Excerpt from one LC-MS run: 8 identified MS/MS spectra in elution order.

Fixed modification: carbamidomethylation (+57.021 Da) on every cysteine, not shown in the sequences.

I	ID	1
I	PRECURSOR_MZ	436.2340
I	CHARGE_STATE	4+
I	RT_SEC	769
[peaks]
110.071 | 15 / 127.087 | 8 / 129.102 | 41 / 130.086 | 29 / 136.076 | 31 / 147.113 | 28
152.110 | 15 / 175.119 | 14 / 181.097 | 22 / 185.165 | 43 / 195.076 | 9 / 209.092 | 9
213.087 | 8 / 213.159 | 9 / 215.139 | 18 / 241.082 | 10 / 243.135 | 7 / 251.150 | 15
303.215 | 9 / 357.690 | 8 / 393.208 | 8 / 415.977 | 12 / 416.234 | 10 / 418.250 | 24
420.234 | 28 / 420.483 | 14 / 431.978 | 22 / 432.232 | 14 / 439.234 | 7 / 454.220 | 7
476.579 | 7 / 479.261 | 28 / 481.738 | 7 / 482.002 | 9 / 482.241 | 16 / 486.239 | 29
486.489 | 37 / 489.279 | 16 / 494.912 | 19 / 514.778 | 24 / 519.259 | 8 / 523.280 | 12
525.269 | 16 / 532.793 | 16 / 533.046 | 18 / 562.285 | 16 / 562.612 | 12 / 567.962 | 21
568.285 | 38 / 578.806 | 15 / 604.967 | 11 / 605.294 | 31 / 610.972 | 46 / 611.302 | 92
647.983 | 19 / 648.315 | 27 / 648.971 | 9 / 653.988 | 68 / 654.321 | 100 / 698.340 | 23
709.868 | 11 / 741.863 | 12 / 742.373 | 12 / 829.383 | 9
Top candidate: KRM[Oxidation]GPGAASGGERPNLK (confidence 0.90)
Assigned peaks: y1 147.11 | y9++ 479.26 | y10++ 514.78 | y12++ 578.81 | b7++ 357.69 | b8++ 393.21 | b15++ 741.86 | b15+++ 494.91 | y1-H2O 129.10 | y1-NH3 130.09 | precursor-CH4SO++++ 420.23 | precursor-NH3++++ 431.98 | precursor-CH4SO++++ 13C 420.48 | precursor-NH3++++ 13C 432.23

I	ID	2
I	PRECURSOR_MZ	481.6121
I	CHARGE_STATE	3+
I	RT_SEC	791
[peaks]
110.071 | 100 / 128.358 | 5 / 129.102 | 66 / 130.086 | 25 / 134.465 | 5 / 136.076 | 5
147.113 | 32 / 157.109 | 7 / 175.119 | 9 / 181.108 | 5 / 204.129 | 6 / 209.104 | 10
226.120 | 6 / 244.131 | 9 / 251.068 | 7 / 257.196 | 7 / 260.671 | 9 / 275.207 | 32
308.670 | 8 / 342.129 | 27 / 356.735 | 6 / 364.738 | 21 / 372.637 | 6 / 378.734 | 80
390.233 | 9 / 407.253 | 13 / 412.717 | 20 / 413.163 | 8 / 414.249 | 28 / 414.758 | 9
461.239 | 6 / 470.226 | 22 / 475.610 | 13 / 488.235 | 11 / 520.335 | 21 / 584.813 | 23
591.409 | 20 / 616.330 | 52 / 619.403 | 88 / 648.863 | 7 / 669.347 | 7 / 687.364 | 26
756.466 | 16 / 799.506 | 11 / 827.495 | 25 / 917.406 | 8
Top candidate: RHLLVHAPEDKK (confidence 0.99)
Assigned peaks: y1 147.11 | y2 275.21 | y3 390.23 | y5 616.33 | y5++ 308.67 | y6 687.36 | y7++ 412.72 | b3 407.25 | b3++ 204.13 | b4 520.34 | b4++ 260.67 | b5 619.40 | b6 756.47 | b6++ 378.73 | b7 827.50 | b7++ 414.25 | b10++ 584.81 | b11++ 648.86 | y1-H2O 129.10 | y1-NH3 130.09 | y2-H2O 257.20 | y6-H2O 669.35 | a5 591.41 | a7 799.51 | precursor-H2O+++ 475.61 | internal-HA-CO 181.11 | internal-HA 209.10 | internal-DK 244.13 | internal-PED 342.13 | internal-APED 413.16 | internal-PEDK 470.23 | immonium H 110.07

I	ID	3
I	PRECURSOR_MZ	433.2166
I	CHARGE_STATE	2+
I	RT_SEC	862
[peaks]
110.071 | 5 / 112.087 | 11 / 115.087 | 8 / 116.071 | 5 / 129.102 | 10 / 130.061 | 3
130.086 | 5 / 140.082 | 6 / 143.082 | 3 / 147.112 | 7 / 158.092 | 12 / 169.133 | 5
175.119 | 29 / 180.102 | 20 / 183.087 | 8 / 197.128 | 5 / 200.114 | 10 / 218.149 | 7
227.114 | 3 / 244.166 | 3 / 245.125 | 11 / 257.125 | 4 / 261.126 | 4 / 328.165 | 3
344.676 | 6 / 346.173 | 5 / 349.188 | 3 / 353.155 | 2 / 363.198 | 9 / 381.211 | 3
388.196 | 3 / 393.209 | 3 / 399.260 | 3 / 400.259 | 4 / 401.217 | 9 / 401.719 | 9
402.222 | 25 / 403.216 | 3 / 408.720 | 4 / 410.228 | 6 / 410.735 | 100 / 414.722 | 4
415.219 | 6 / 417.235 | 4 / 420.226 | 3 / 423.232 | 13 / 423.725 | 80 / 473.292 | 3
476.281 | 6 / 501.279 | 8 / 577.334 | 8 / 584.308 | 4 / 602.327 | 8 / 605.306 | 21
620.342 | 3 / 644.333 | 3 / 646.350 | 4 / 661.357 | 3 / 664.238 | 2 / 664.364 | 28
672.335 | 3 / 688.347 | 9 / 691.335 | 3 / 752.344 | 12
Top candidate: LM[Oxidation]GQAMAK (confidence 0.90)
Assigned peaks: y1 147.11 | y2 218.15 | y3 349.19 | y4 420.23 | y6 605.31 | y7 752.34 | b2 261.13 | y1-H2O 129.10 | y1-NH3 130.09 | y7-CH4SO 688.35 | b2-CH4SO 197.13 | precursor-CH4SO++ 401.22

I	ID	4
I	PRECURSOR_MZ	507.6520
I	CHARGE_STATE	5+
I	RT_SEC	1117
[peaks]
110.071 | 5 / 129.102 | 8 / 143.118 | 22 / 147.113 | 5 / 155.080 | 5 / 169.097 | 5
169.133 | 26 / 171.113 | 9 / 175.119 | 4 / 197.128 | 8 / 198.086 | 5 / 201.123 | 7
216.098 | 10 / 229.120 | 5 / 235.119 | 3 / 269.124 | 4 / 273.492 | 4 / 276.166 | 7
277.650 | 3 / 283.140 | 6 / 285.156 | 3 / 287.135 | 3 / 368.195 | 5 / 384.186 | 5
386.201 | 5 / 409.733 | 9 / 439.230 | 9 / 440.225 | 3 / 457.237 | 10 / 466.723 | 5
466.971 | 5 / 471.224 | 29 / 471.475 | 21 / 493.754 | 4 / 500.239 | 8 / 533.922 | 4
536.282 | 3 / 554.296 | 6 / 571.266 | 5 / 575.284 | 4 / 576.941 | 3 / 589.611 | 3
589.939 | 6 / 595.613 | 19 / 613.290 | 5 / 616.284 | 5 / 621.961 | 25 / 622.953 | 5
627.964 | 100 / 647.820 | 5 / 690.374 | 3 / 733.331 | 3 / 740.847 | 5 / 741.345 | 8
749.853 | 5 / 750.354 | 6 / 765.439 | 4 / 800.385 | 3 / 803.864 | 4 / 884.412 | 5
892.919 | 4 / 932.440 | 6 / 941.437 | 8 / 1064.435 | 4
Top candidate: AVNTAPVPGQTPHDESDRRTETR (confidence 0.99)
Assigned peaks: y1 175.12 | y2 276.17 | y6++ 409.73 | y6+++ 273.49 | y9++ 575.28 | y12++ 749.85 | y12+++ 500.24 | y13++ 800.39 | y13+++ 533.92 | y15++ 892.92 | y15+++ 595.61 | y16++ 941.44 | y16+++ 627.96 | b2 171.11 | b3 285.16 | b4 386.20 | b5 457.24 | b6 554.30 | y12-H2O++ 740.85 | y12-NH3++ 741.35 | y15-NH3++ 884.41 | y16-H2O++ 932.44 | b4-H2O 368.20 | b5-H2O 439.23 | b6-H2O 536.28 | a2 143.12 | internal-PG 155.08 | internal-AP 169.10 | internal-PV-CO 169.13 | internal-PV 197.13 | internal-NT-H2O 198.09 | internal-NT 216.10 | internal-PH 235.12 | internal-NTA-H2O 269.12 | internal-PGQ 283.14 | internal-NTA 287.14 | internal-NTAP 384.19 | immonium H 110.07 | y12++ 13C 750.35

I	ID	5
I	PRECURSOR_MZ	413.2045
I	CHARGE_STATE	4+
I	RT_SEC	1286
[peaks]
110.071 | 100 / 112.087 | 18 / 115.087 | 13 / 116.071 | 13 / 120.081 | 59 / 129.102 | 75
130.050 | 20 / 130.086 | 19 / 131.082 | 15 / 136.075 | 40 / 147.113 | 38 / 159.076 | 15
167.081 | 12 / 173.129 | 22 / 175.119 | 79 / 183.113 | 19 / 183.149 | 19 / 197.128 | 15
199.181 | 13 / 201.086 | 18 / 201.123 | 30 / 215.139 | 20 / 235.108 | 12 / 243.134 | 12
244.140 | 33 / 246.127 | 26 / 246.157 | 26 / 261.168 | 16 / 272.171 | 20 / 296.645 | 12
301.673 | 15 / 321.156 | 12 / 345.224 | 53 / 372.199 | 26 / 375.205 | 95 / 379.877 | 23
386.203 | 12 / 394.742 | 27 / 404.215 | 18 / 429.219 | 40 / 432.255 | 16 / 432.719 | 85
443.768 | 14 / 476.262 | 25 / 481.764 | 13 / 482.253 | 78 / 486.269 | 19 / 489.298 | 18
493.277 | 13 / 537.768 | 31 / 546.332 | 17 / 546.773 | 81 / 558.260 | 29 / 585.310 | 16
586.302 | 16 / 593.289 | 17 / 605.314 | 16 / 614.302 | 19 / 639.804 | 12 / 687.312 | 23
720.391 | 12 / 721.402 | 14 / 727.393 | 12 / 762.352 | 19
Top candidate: RSQGEEVDFARAER (confidence 0.95)
Assigned peaks: y1 175.12 | y5++ 301.67 | y7++ 432.72 | y8++ 482.25 | y9++ 546.77 | y11++ 639.80 | b2 244.14 | b3 372.20 | b4 429.22 | b5 558.26 | b6 687.31 | y5-NH3 585.31 | y9-H2O++ 537.77 | immonium R-NH3 112.09 | immonium F 120.08

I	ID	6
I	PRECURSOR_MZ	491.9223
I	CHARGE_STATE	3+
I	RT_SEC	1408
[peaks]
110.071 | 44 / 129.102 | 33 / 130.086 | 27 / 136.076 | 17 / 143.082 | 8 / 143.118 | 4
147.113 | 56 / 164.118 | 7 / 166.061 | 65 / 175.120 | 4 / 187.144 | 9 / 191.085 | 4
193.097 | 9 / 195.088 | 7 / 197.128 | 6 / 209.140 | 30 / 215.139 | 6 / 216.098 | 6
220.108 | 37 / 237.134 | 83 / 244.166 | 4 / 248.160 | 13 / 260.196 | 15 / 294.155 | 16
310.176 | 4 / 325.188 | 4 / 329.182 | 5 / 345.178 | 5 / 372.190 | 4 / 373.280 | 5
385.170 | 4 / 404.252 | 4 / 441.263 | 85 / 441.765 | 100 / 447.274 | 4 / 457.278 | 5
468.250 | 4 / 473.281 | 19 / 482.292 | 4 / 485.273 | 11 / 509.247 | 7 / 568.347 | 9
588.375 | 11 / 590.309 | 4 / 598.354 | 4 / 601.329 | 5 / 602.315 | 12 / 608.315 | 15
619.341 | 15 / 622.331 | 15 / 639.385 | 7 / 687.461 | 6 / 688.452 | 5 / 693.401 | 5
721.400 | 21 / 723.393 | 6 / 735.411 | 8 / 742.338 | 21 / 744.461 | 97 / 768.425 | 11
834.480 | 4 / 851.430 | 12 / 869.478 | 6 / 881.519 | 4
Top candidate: VPSAESGGGLQSSAVK (confidence 0.90)
Assigned peaks: y1 147.11 | y4 404.25 | y6 619.34 | y6++ 310.18 | b2 197.13 | b9 742.34 | y1-H2O 129.10 | y1-NH3 130.09 | y6-H2O 601.33 | y6-NH3 602.32
Looks chimeric with: VHGVSQLIK, 2+, precursor 490.80. Ions: b2 237.13 | y2 260.20 | b3 294.16 | y3 373.28 | y5 588.38 | b6 608.32 | b7 721.40 | y7 744.46 | b8 834.48 | y8 881.52

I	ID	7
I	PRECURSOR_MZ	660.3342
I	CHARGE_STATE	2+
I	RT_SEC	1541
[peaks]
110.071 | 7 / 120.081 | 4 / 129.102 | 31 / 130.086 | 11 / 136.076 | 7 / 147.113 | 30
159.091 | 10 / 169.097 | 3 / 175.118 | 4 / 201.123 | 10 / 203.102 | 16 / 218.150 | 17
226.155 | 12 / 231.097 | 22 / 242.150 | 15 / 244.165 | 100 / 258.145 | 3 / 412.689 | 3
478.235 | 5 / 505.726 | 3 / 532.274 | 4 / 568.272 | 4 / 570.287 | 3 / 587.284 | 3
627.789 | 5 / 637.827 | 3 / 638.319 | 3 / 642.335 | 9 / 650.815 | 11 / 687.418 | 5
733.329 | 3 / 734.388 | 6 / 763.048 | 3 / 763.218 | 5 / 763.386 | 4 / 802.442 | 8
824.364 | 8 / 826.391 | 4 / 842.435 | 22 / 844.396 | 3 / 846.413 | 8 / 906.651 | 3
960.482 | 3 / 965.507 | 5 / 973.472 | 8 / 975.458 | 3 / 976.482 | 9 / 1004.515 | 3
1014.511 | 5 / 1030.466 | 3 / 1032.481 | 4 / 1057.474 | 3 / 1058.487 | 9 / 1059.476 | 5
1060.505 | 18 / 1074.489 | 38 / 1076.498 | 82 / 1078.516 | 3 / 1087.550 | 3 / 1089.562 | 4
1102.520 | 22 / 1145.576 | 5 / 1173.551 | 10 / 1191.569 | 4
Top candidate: LRENLTDMEAK (confidence 0.90)
Assigned peaks: y1 147.11 | y2 218.15 | y4 478.24 | b7 842.44 | b8 973.47 | b9 1102.52 | b10 1173.55 | b10++ 587.28 | y1-H2O 129.10 | y1-NH3 130.09 | y2-NH3 201.12 | y9-H2O 1032.48

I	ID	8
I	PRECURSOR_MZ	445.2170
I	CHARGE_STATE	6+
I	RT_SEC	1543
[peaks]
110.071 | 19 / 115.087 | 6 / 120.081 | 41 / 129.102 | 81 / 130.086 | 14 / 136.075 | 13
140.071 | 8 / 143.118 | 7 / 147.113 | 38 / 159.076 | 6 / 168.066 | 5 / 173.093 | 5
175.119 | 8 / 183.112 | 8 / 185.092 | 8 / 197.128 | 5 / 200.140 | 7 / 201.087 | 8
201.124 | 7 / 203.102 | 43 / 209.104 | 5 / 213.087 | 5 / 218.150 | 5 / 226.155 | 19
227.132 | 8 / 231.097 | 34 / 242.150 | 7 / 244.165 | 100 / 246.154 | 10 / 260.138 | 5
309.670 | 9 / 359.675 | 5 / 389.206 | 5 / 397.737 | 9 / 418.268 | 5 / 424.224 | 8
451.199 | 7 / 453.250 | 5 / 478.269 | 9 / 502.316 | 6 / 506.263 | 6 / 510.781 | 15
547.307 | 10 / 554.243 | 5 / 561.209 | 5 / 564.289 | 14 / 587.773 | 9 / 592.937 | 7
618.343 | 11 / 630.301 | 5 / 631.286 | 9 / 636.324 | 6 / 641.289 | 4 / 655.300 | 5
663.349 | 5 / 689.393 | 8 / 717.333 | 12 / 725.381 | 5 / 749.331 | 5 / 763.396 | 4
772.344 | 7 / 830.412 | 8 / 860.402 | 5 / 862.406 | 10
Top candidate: LAHGGQVNLDM[Oxidation]EDHRDEDFVKPK (confidence 0.90)
Assigned peaks: y1 147.11 | y2 244.17 | y10+++ 424.22 | y14+++ 592.94 | b6 564.29 | b7 663.35 | b8++ 389.21 | b12++ 641.29 | y1-H2O 129.10 | y1-NH3 130.09 | y2-H2O 226.16 | immonium H 110.07 | immonium F 120.08

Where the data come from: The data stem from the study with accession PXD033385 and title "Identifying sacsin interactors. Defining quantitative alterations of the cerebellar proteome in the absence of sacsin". Species in the dataset: Homo sapiens and Mus musculus. The digesting enzyme was trypsin. The spectra were recorded with HCD fragmentation.